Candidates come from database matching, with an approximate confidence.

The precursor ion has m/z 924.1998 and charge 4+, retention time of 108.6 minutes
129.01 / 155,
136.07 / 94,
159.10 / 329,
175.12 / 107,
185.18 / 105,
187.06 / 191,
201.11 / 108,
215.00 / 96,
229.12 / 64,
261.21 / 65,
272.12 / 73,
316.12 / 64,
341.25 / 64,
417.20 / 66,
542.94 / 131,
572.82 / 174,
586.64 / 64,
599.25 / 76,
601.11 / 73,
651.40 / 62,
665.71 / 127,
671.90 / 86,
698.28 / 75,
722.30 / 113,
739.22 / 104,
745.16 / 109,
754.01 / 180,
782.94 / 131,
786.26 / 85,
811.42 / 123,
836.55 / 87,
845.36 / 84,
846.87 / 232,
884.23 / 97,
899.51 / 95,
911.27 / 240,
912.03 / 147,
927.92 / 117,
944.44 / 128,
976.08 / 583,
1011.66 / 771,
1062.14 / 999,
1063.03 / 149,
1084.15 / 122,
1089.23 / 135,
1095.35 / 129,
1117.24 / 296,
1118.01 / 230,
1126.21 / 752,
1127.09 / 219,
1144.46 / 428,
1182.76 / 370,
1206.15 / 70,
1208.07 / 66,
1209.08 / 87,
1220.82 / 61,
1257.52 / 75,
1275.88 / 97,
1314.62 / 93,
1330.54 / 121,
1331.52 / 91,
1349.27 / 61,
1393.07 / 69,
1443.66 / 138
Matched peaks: y18(2+) 1062.14; y17(2+) 1011.66; y19(2+) 1126.21; y16(2+) 976.08; b11 1144.46; y20(2+) 1182.76; imm W 159.10; y19-H2O(2+) 1117.24; y14(2+) 846.87; b11(2+) 572.82; b13 1443.66; b9 944.44; b12(2+) 665.71; y13(2+) 811.42; y28(3+) 1084.15; b12 1330.54; b17-H2O(2+) 927.92; b13(2+) 722.30; y1 175.12; y21(2+) 1275.88; imm Y 136.07; b12 iso1 1331.52; b7 786.26; a8 or y21-NH3(3+) 845.36; b5 601.11; a4 417.20; a3 316.12; b2-H2O 229.12
Rank 1: MDPTRGQSAAEWLQTAEEADIAWVLK[Trimethyl]TYGEER - moderate, 75% or none of these - very low, 25%
Neutral mass: 3692.770 Da

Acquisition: Protein digestion was performed with trypsin. Note that the data were acquired on Orbitrap Fusion with HCD fragmentation. The fragment scans are low resolution (about ±0.5 m/z).